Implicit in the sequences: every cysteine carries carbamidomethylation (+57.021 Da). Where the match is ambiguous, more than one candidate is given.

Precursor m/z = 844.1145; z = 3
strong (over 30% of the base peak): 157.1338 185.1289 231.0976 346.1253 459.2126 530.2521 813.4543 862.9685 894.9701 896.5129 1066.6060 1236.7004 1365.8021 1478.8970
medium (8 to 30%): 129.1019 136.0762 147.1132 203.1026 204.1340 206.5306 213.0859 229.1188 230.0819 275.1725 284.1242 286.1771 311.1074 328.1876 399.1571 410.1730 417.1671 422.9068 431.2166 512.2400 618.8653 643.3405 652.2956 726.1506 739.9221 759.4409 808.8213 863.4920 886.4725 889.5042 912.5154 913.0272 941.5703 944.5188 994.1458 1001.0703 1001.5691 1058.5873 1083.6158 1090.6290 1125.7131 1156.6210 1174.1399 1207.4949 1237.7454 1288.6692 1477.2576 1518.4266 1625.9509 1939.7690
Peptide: LATEDLVYM[+15.9949]LEGLGIHTGVNLQK
P(correct): 0.99
Molecular formula: C112H184N28O36S
Precursor error: +2.7 ppm
Matched intensity: 52%
Backbone bonds with an ion: 11 of 22
Source protein: Hydroxymethylglutaryl-CoA lyase, mitochondrial (HMGCL, P35914)
Species: Homo sapiens
Interpreted peaks: 147.11 y1, 275.17 y2, 759.44 y7, 1066.61 y10, 1236.70 y12, 618.87 y12++, 739.92 y14++, 894.97 y16++, 944.52 y17++, 185.13 b2, 286.18 b3, 530.25 b5, 643.34 b6, 129.10 y1-H2O, 862.97 y16-CH4SO++, 886.47 y16-NH3++, 512.24 b5-H2O, 157.13 a2, 328.19 internal DLV, 346.13 internal TED, 410.17 internal VYM[+15.9949], 459.21 internal TEDL, 136.08 immonium Y

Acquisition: Taxon: Homo sapiens. Fragmentation was done with HCD.